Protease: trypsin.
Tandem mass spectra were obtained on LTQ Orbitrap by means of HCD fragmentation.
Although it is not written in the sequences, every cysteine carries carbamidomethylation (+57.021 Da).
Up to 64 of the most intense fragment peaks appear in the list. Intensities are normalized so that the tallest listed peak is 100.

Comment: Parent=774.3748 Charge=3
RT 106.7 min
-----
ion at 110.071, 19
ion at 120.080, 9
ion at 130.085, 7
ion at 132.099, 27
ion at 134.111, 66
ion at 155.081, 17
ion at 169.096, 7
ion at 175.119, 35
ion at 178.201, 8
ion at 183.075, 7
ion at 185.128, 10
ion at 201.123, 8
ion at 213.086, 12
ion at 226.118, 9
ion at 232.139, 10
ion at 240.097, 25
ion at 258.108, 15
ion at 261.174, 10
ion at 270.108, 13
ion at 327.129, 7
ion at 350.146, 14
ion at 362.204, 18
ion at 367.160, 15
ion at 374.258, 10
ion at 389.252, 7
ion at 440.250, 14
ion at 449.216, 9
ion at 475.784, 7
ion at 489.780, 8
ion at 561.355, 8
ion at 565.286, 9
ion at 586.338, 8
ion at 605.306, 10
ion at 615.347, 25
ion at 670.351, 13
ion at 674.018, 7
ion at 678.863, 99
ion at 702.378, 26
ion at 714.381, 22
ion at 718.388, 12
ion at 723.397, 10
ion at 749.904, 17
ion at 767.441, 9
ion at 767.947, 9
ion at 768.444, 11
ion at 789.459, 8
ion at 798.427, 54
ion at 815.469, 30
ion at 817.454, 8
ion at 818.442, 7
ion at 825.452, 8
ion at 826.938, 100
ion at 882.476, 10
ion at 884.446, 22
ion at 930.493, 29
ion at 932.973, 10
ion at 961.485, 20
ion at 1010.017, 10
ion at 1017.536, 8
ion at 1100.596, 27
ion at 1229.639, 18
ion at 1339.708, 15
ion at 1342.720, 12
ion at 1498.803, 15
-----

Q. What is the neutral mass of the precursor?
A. By the relation M = (m/z − 1.00728) × 3, M is 2320.103 Da.

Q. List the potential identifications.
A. [+42.0106]-MEPGPDGPAAPGPAAIREGWFR
ID confidence: 99%

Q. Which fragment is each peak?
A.
m/z 120.080: immonium F
m/z 155.081: internal PG
m/z 169.096: internal PA
m/z 175.119: y(1)
m/z 185.128: internal AI
m/z 213.086: internal PD
m/z 226.118: internal GPA
m/z 270.108: internal GPD
m/z 327.129: internal GPDG
m/z 367.160: internal PGPD
m/z 565.286: y(4)
m/z 670.351: y(12)-NH3++
m/z 678.863: y(12)++
m/z 714.381: y(13)++
m/z 749.904: y(14)++
m/z 798.427: y(15)++
m/z 826.938: y(16)++
m/z 884.446: y(17)++
m/z 932.973: y(18)++
m/z 961.485: y(19)++
m/z 1010.017: y(20)++
m/z 1017.536: y(8)-NH3
m/z 1339.708: y(12)-NH3
m/z 1498.803: y(14)

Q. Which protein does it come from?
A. Spermidine synthase (Srm, Q64674), residues 1 to 22.